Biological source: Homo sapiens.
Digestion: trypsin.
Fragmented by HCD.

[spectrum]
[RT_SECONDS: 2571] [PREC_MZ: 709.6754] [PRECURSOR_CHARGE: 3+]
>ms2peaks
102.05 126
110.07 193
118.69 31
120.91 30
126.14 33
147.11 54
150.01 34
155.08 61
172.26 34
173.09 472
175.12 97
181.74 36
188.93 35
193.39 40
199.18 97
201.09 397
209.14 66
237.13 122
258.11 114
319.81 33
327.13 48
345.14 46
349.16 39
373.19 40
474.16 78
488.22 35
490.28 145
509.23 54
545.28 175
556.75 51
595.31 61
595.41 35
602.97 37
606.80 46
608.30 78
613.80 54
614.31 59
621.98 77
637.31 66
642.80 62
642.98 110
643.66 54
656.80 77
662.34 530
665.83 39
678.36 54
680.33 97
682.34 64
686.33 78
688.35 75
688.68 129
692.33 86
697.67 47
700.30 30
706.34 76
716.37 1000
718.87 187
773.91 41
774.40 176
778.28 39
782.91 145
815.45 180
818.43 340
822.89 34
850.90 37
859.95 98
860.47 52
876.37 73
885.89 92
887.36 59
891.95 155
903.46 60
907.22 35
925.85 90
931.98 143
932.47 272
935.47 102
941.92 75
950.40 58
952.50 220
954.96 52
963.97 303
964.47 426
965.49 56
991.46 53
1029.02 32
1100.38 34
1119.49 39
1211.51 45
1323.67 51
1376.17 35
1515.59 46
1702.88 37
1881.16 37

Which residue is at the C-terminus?
The residue is arginine (R).

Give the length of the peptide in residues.
19 residues long.

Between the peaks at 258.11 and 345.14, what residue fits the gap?
That is a gap of 87.03, so it matches serine (S) (residue mass 87.03).

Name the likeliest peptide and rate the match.
AEGSM[Oxidation]AQLPHHHVPEPAFR
Match confidence: high
Could also be: -

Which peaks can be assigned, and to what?
ion	m/z
Imm-E	102.05
Imm-H	110.07
a_2	173.09
y_1	175.12
b_2	201.09
int HV-CO	209.14
int HV	237.13
b_3	258.11
b_4-H2O	327.13
b_4	345.14
b_5-H2O	474.16
y_4	490.28
y_9(2+)	545.28
y_17(3+)	642.98
b_12(2+)	656.80
y_11(2+)	662.34
precursor-CH4SO(3+)	688.35
precursor-CH4SO(3+) isotope	688.68
b_13(2+)	706.34
y_6	716.37
y_12(2+)	718.87
y_13-H2O(2+)	773.91
y_13-NH3(2+)	774.40
y_13(2+)	782.91
y_7	815.45
y_14(2+)	818.43
y_15-CH4SO(2+)	859.95
y_15(2+)	891.95
y_16-CH4SO(2+)	903.46
y_17-CH4SO(2+)	931.98
y_16(2+)	935.47
y_8	952.50
y_17-H2O(2+)	954.96
y_17(2+)	963.97
y_17(2+) isotope	964.47
y_11	1323.67